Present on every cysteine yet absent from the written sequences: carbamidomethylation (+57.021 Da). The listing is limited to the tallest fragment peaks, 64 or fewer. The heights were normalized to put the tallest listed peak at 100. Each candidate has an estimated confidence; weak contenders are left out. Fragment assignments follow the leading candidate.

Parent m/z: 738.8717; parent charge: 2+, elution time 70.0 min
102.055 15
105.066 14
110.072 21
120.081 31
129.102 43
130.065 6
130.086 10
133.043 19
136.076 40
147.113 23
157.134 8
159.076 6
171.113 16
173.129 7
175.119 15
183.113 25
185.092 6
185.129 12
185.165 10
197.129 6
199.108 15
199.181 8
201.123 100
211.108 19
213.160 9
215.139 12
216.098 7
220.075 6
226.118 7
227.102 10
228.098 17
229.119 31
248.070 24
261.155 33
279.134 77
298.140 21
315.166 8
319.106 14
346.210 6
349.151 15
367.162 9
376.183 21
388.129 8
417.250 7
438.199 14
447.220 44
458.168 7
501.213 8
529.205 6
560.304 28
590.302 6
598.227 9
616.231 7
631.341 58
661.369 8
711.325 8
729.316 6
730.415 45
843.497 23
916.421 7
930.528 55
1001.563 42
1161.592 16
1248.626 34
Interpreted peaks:
y1 +K 147.113
y2 +N 261.155
y3 +D 376.183
y4 +A 447.220
y5 +L 560.304
y6 +A 631.341
y7 +V 730.415
y8 +L 843.497
y9 +S 930.528
y10 +A 1001.563
y11 +C 1161.592
y12 +S 1248.626
b2 +EV 229.119
y1-H2O 129.102
y1-NH3 130.086
b2-H2O 211.108
b3-H2O 298.140
b4-H2O 458.168
b5-H2O 529.205
a1 102.055
a2 201.123
AL-CO internal 157.134
AS internal 159.076
VA internal 171.113
AL internal 185.129
LV-CO internal 185.165
LV internal 213.160
SC-CO internal 220.075
SC internal 248.070
SCA internal 319.106
immonium C(cam) 133.043
Top hit: EVSCASLVALADNK
P(correct): 0.99
Other candidates: none
Molecular formula: C61H105N17O23S
Calculated monoisotopic mass: 1475.7290 Da
Precursor mass error: -0.1 ppm
Bond coverage: 12 of 13
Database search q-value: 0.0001
Protein: Uncharacterized protein (GL50803_0022543, A8BCJ6)
Protein positions: 1213-1226
Observed mass: 1475.729 Da

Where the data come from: Sample: Giardia lamblia ATCC 50803. The sample: material: trophozoite cells; medium: TYI-S-33; strain: WB-C6; genotype: parental, metronidazole sensitive. Proteins were proteolysed with trypsin. Measured on Q Exactive Plus (HCD).